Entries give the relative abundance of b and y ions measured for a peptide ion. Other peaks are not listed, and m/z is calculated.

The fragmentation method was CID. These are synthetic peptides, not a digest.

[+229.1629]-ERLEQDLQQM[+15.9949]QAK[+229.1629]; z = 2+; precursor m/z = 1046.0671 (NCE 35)
(359.213 0.02) [b1]  (376.276 0.09) [y1]  (447.313 0.07) [y2]
(515.314 0.04) [b2]  (575.371 0.06) [y3]  (628.398 0.03) [b3]
(685.367 0.02) [b9²⁺]  (722.407 0.02) [y4]  (757.441 0.19) [b4]
(758.885 0.06) [b10²⁺]  (822.914 0.02) [b11²⁺]  (850.465 0.03) [y5]
(858.433 0.04) [b12²⁺]  (866.964 0.14) [y12²⁺]  (885.499 0.08) [b5]
(978.524 0.06) [y6]  (1000.526 1.00) [b6]  (1091.608 0.38) [y7]
(1113.610 0.07) [b7]  (1206.635 0.03) [y8]  (1241.669 0.09) [b8]
(1334.694 0.07) [y9]  (1369.727 0.09) [b9]  (1463.736 0.01) [y10]
(1516.763 0.03) [b10]  (1576.820 0.02) [y11]  (1644.821 0.02) [b11]
(1715.858 0.05) [b12]

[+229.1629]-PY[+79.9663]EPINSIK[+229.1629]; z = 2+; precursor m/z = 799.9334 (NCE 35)
(376.276 0.68) [y1]  (489.360 0.20) [y2]  (570.253 0.10) [b2]
(576.392 0.30) [y3]  (690.435 0.57) [y4]  (699.295 0.83) [b3]
(803.519 0.02) [y5]  (900.572 1.00) [y6]  (909.432 0.46) [b5]
(1023.475 0.38) [b6]  (1029.614 0.10) [y7]  (1110.507 0.03) [b7]
(1223.591 0.05) [b8]  (1272.644 0.07) [y8]

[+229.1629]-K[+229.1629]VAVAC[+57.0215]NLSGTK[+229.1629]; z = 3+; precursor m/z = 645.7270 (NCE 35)
(294.218 0.06) [b1²⁺]  (343.752 0.07) [b2²⁺]  (376.276 0.25) [y1]
(379.270 0.23) [b3²⁺]  (424.756 0.02) [y6²⁺]  (428.805 0.23) [b4²⁺]
(464.323 0.21) [b5²⁺]  (477.323 0.22) [y2]  (504.771 0.03) [y7²⁺]
(534.345 0.53) [y3]  (540.289 0.04) [y8²⁺]  (544.339 0.32) [b6²⁺]
(587.428 0.44) [b1]  (589.824 0.03) [y9²⁺]  (601.360 0.94) [b7²⁺]
(621.377 1.00) [y4]  (625.342 0.39) [y10²⁺]  (657.902 0.61) [b8²⁺]
(686.497 0.02) [b2]  (701.418 0.64) [b9²⁺]  (729.929 0.16) [b10²⁺]
(734.461 0.21) [y5]  (757.534 0.05) [b3]  (780.453 0.25) [b11²⁺]
(848.504 0.12) [y6]  (856.602 0.11) [b4]  (927.639 0.07) [b5]
(1008.535 0.07) [y7]  (1079.572 0.07) [y8]  (1087.670 0.01) [b6]
(1178.640 0.03) [y9]

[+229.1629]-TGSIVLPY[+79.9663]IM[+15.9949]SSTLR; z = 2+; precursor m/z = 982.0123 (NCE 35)
(331.218 0.03) [b1]  (388.239 0.03) [b2]  (389.251 0.02) [y3]
(475.271 0.16) [b3]  (476.283 0.05) [y4]  (563.315 0.05) [y5]
(588.355 0.38) [b4]  (687.424 0.99) [b5]  (688.338 0.25) [y11²⁺]
(710.350 0.02) [y6]  (800.508 1.00) [b6]  (823.434 0.01) [y7]
(897.561 0.02) [b7]  (1066.464 0.03) [y8]  (1140.590 0.03) [b8]
(1163.517 0.65) [y9]  (1253.674 0.04) [b9]  (1276.601 0.57) [y10]
(1375.669 0.18) [y11]  (1400.710 0.02) [b10]  (1488.753 0.05) [y12]
(1575.785 0.02) [y13]  (1632.807 0.02) [y14]  (1788.906 0.02) [b14]

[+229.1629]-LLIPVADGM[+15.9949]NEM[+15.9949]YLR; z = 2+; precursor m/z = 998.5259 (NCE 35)
(343.254 0.33) [b1]  (456.338 0.67) [b2]  (569.422 1.00) [b3]
(951.608 0.50) [b7]  (1045.444 0.33) [y8]  (1427.629 1.00) [y12]

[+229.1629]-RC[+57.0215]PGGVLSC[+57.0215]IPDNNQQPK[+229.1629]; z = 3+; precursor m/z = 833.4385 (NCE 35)
(376.276 0.10) [y1]  (379.202 0.02) [b5²⁺]  (386.271 0.03) [b1]
(428.737 0.03) [b6²⁺]  (473.328 0.70) [y2]  (485.279 0.09) [b7²⁺]
(528.795 0.09) [b8²⁺]  (546.302 0.01) [b2]  (585.309 0.18) [y8²⁺]
(601.387 0.09) [y3]  (608.810 0.36) [b9²⁺]  (641.851 0.05) [y9²⁺]
(643.355 0.02) [b3]  (665.352 0.51) [b10²⁺]  (700.376 0.01) [b4]
(713.878 0.04) [b11²⁺]  (729.446 0.07) [y4]  (757.398 0.03) [b5]
(771.392 1.00) [b12²⁺]  (821.925 0.03) [y12²⁺]  (843.489 0.05) [y5]
(856.466 0.05) [b6]  (871.459 0.01) [y13²⁺]  (885.435 0.15) [b14²⁺]
(949.464 0.27) [b15²⁺]  (957.531 0.37) [y6]  (969.550 0.08) [b7]
(977.007 0.04) [y16²⁺]  (1013.493 0.56) [b16²⁺]  (1056.582 0.05) [b8]
(1072.558 0.05) [y7]  (1169.611 0.55) [y8]  (1216.613 0.04) [b9]
(1282.695 0.02) [y9]  (1329.697 0.21) [b10]  (1529.758 0.02) [y11]
(1541.777 0.02) [b12]

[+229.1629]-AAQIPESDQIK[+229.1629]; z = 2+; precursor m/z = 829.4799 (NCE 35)
(301.207 0.05) [b1]  (372.244 0.08) [b2]  (376.276 0.11) [y1]
(489.360 0.03) [y2]  (500.303 0.53) [b3]  (523.290 0.01) [y7²⁺]
(613.387 0.49) [b4]  (617.418 0.32) [y3]  (732.445 0.03) [y4]
(819.477 0.09) [y5]  (839.482 0.04) [b6]  (926.514 0.02) [b7]
(948.520 0.02) [y6]  (1041.541 0.30) [b8]  (1045.573 1.00) [y7]
(1158.657 0.13) [y8]  (1169.600 0.05) [b9]  (1282.684 0.08) [b10]
(1286.715 0.04) [y9]  (1357.752 0.07) [y10]

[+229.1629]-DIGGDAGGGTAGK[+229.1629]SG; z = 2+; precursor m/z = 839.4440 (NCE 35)
(345.197 0.25) [b1]  (458.281 0.10) [b2]  (515.303 0.07) [b3]
(520.329 0.04) [y3]  (572.324 0.06) [b4]  (577.351 0.13) [y4]
(648.388 0.09) [y5]  (687.351 1.00) [b5]  (749.435 0.07) [y6]
(758.388 0.40) [b6]  (801.928 0.14) [b14²⁺]  (806.457 0.09) [y7]
(815.410 0.07) [b7]  (863.478 0.10) [y8]  (872.431 0.06) [b8]
(920.500 0.20) [y9]  (929.453 0.05) [b9]  (991.537 0.96) [y10]
(1030.500 0.06) [b10]  (1101.537 0.07) [b11]  (1106.564 0.06) [y11]
(1158.559 0.03) [b12]  (1163.585 0.08) [y12]  (1220.607 0.25) [y13]
(1333.691 0.17) [y14]

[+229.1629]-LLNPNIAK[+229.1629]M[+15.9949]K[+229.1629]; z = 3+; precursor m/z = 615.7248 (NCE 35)
(570.381 1.00) [b3]  (638.397 0.50) [y7²⁺]  (661.932 0.50) [b8²⁺]
(751.960 0.50) [y9²⁺]

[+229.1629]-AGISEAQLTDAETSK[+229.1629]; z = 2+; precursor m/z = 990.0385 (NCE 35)
(301.207 0.04) [b1]  (358.229 0.10) [b2]  (376.276 0.10) [y1]
(463.308 0.12) [y2]  (471.313 0.19) [b3]  (558.345 0.11) [b4]
(564.355 0.29) [y3]  (687.387 0.36) [b5]  (693.398 0.14) [y4]
(758.425 0.22) [b6]  (764.435 1.00) [y5]  (879.462 0.20) [y6]
(886.483 0.43) [b7]  (980.510 0.33) [y7]  (999.567 0.16) [b8]
(1093.594 0.27) [y8]  (1100.615 0.13) [b9]  (1215.642 0.91) [b10]
(1221.652 0.15) [y9]  (1286.679 0.10) [b11]  (1292.690 0.35) [y10]
(1415.722 0.24) [b12]  (1421.732 0.13) [y11]  (1508.764 0.30) [y12]
(1516.769 0.08) [b13]  (1603.801 0.06) [b14]  (1621.848 0.07) [y13]
(1678.870 0.13) [y14]

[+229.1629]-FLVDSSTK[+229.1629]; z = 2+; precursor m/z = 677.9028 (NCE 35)
(376.276 0.12) [y1]  (377.239 0.31) [b1]  (477.323 0.09) [y2]
(489.787 0.03) [y7²⁺]  (490.323 0.39) [b2]  (564.355 0.11) [y3]
(589.391 0.29) [b3]  (651.387 0.94) [y4]  (704.418 1.00) [b4]
(766.414 0.48) [y5]  (791.450 0.08) [b5]  (865.483 0.39) [y6]
(878.482 0.06) [b6]  (978.567 0.36) [y7]  (979.530 0.07) [b7]

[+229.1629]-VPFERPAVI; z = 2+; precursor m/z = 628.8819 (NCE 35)
(231.170 0.02) [y2]  (302.207 0.02) [y3]  (329.239 0.34) [b1]
(399.260 0.03) [y4]  (416.240 0.03) [y7²⁺]  (429.755 0.13) [b5²⁺]
(513.800 0.05) [b7²⁺]  (555.361 0.07) [y5]  (563.335 0.26) [b8²⁺]
(573.360 0.05) [b3]  (684.404 0.01) [y6]  (702.402 0.07) [b4]
(831.472 0.02) [y7]  (858.503 0.03) [b5]  (928.525 1.00) [y8]